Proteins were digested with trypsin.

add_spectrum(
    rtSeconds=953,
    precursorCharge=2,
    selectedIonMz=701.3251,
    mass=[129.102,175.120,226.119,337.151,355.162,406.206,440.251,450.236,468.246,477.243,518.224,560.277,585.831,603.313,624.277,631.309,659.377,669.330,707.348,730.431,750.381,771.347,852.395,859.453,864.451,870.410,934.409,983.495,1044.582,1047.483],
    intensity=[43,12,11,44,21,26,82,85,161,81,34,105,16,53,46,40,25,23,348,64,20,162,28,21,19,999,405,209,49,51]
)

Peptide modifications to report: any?
Yes. On the peptide: cyclisation to pyroglutamate on the N-terminus and oxidation on M7.

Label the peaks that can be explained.
mz,ion
175.120,y1 +R
406.206,y4 +GSS
477.243,y5 +A
624.277,y6 +M(+15.99)
771.347,y7 +F
934.409,y8 +Y
355.162,b3 +(-17.03)-QDK
468.246,b4 +I
631.309,b5 +Y
560.277,y6-CH4SO
707.348,y7-CH4SO
870.410,y8-CH4SO
983.495,y9-CH4SO
337.151,b3-H2O
450.236,b4-H2O
440.251,a4
603.313,a5
669.330,p-CH4SO++

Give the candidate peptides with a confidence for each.
(-17.03)-QDKIYFM(+15.99)AGSSR (very strong, 99%)